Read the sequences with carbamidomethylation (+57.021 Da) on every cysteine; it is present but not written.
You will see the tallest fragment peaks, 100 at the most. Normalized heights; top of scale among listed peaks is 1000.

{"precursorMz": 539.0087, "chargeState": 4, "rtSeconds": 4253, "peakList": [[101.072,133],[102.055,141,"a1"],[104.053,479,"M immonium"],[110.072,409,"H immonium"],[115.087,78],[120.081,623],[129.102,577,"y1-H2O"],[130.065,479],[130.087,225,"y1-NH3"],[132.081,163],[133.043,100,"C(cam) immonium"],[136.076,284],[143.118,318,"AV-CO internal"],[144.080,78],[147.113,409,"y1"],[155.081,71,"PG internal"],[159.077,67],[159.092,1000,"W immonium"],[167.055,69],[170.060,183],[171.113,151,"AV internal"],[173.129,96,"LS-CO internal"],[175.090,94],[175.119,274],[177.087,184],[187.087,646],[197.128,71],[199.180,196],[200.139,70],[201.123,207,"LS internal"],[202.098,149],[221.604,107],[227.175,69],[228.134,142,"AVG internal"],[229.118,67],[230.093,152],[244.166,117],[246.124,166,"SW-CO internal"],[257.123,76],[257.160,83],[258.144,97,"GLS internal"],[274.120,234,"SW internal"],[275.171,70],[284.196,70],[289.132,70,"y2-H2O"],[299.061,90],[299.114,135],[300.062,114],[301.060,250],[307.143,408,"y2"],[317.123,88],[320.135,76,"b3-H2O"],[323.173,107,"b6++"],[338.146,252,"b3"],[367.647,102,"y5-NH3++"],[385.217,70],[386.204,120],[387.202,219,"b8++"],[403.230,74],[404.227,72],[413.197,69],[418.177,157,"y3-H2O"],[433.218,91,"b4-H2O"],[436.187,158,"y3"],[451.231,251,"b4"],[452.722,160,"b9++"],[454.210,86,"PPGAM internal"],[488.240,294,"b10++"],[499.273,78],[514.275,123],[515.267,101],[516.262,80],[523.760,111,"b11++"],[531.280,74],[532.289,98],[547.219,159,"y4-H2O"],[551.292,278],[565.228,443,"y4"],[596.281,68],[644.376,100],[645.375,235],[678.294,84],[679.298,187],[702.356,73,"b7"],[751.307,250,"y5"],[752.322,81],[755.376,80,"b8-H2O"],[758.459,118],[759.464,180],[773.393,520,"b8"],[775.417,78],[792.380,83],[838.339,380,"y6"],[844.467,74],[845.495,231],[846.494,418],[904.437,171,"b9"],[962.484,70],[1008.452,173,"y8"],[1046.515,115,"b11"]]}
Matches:
- EAHLPPGAMAAVGLSWEECK (99%)
PTMs: only the fixed ones; Calculated mass: 2152.0081 Da; Bond coverage: 15 of 19; Protein match: Fatty acid synthase (FASN, P49327); Organism: Homo sapiens; Measured neutral mass: 2152.006 Da; Order not fixed by the main ion series: E1-H3, G13-L14

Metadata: In terms of species, the sample is from Homo sapiens. Recorded for this sample: material: liver tissue; method: LC-MS/MS, Q Exactive HF. Enzyme used for proteolysis: trypsin. Ion dissociation was performed by HCD.